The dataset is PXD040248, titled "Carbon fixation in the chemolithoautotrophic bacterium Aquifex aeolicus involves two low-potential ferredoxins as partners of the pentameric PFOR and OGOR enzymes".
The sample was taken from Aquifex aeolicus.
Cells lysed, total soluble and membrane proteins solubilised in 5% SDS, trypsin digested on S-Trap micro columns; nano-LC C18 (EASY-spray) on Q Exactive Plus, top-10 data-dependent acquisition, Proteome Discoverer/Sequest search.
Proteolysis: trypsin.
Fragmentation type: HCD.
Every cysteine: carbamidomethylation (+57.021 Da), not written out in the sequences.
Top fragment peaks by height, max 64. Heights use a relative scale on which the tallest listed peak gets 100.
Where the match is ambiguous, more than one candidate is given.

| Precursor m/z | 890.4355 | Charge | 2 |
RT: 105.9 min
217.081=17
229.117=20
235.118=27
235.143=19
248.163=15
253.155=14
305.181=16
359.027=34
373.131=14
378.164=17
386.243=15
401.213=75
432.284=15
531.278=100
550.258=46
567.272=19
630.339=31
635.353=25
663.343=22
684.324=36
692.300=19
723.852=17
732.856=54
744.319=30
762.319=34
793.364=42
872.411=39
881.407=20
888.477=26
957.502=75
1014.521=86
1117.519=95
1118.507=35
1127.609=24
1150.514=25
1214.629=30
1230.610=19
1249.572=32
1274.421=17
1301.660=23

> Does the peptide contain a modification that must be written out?
No, none.

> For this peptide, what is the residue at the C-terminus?
Lysine, i.e. K.

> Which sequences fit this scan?
1. DISPHIGWEDVPEGTK | 0.90

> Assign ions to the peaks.
m/z 248.16: y2
m/z 305.18: y3
m/z 531.28: y5
m/z 630.34: y6
m/z 1117.52: y10
m/z 1230.61: y11
m/z 684.32: y12 2+
m/z 732.86: y13 2+
m/z 229.12: b2
m/z 550.26: b5
m/z 663.34: b6
m/z 1150.51: b10
m/z 1249.57: b11
m/z 723.85: y13-H2O 2+
m/z 635.35: a6
m/z 235.12: PH internal

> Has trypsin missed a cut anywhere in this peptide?
None.

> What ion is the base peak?
The signal at m/z 531.278 is annotated y5: the last 5 residues (PEGTK), charge 1+.